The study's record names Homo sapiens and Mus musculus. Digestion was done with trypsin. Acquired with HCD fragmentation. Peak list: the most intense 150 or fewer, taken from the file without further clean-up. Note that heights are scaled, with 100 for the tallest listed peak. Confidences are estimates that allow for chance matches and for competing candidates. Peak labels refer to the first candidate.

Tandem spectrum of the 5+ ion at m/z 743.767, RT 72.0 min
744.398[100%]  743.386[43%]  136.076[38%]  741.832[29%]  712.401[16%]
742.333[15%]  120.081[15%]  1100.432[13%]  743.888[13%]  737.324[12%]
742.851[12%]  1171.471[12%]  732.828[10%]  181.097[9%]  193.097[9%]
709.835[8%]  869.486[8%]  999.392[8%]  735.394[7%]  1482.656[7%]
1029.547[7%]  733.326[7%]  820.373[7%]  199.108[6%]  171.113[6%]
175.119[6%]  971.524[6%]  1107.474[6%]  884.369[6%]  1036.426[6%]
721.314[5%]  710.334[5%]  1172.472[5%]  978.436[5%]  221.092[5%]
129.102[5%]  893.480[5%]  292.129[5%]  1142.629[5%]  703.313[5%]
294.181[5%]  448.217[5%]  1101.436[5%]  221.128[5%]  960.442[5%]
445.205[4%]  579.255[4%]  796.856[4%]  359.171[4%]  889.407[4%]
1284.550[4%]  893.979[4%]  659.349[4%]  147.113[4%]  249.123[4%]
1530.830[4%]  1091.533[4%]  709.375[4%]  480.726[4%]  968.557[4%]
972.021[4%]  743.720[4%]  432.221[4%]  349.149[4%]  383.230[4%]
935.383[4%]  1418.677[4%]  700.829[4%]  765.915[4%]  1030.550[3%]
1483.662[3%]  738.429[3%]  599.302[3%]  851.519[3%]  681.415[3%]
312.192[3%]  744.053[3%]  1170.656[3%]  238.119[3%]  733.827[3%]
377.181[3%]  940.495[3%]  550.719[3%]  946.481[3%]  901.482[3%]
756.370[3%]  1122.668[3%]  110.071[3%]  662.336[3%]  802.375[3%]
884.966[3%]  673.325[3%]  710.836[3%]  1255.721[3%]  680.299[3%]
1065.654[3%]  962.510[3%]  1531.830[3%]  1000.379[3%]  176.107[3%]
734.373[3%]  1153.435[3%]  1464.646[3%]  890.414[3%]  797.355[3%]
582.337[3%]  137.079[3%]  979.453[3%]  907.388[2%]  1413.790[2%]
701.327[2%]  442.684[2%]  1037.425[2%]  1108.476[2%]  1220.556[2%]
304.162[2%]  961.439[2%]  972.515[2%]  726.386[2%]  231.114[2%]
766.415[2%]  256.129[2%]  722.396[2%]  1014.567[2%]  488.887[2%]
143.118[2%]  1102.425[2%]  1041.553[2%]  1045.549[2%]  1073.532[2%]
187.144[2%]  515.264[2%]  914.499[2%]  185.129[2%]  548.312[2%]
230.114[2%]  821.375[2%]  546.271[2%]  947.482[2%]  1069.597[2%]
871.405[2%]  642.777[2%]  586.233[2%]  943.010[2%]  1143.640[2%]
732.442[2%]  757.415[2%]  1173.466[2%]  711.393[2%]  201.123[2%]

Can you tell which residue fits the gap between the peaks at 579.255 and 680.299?
Difference 101.044, in line with threonine (T) (residue mass 101.048).

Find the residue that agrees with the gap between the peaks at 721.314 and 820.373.
Taking the difference yields 99.059, in agreement with valine (V), residue mass 99.068.

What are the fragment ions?
175.119 (y_1 +R), 304.162 (y_2 +E), 432.221 (y_3 +Q), 579.255 (y_4 +M[Oxidation]), 680.299 (y_5 +T), 737.324 (y_6 +G), 884.369 (y_7 +M[Oxidation]), 442.684 (y_7(2+)), 999.392 (y_8 +D), 1100.432 (y_9 +T), 550.719 (y_9(2+)), 1171.471 (y_10 +A), 586.233 (y_10(2+)), 1284.550 (y_11 +L), 642.777 (y_11(2+)), 1482.656 (y_13 +PT), 741.832 (y_13(2+)), 249.123 (b_2 +FT), 377.181 (b_3 +Q), 448.217 (b_4 +A), 721.314 (b_7 +GSE), 820.373 (b_8 +V), 1091.533 (b_11 +SAL), 709.375 (b_14(2+) +LGR), 1530.830 (b_15 +I), 765.915 (b_15(2+)), 893.480 (b_18(2+) +PSA), 943.010 (b_19(2+) +V), 971.524 (b_20(2+) +G), 673.325 (y_6-CH4SO), 935.383 (y_8-CH4SO), 1107.474 (y_10-CH4SO), 1220.556 (y_11-CH4SO), 1464.646 (y_13-H2O), 709.835 (y_13-CH4SO(2+)), 732.828 (y_13-H2O(2+)), 796.856 (y_14-H2O(2+)), 907.388 (y_16-NH3(2+)), 231.114 (b_2-H2O), 359.171 (b_3-H2O), 703.313 (b_7-H2O), 802.375 (b_8-H2O), 889.407 (b_9-H2O), 960.442 (b_10-H2O), 1073.532 (b_11-H2O), 884.966 (b_18-NH3(2+)), 962.510 (b_20-H2O(2+)), 221.128 (a_2), 143.118 (int LG-CO), 171.113 (int LG), 181.097 (int PT-H2O), 185.129 (int AL), 193.097 (int GY-CO), 199.108 (int PT), 221.092 (int GY), 230.114 (int TQ), 238.119 (int PSA-H2O), 256.129 (int PSA), 292.129 (int YQ), 294.181 (int PTL-H2O), 312.192 (int PTL), 349.149 (int GYQ), 383.230 (int PTLA), 599.302 (int PTLATD), 120.081 (imm F), 136.076 (imm Y), 137.079 (imm Y 13C), 710.334 (y_13-CH4SO(2+) 13C), 710.836 (y_13-CH4SO(2+) 13C2), 733.326 (y_13-H2O(2+) 13C), 733.827 (y_13-H2O(2+) 13C2), 742.333 (y_13(2+) 13C), 766.415 (b_15(2+) 13C), 797.355 (y_14-H2O(2+) 13C), 821.375 (b_8 13C), 890.414 (b_9-H2O 13C), 893.979 (b_18(2+) 13C), 961.439 (b_10-H2O 13C), 972.021 (b_20(2+) 13C), 972.515 (b_20(2+) 13C2), 1101.436 (y_9 13C), 1108.476 (y_10-CH4SO 13C), 1172.472 (y_10 13C), 1173.466 (y_10 13C2), 1483.662 (y_13 13C), 1531.830 (b_15 13C)

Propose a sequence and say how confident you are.
  FTQAGSEVSALLGRIPSAVGYQPTLATDM[Oxidation]GTM[Oxidation]QER - 99%

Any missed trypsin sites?
1, namely after R14.

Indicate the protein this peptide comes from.
ATP synthase F(1) complex subunit beta, mitochondrial (ATP5F1B, P06576, Homo sapiens), residues 311 to 345; the same sequence is also encoded elsewhere (other genes: 1).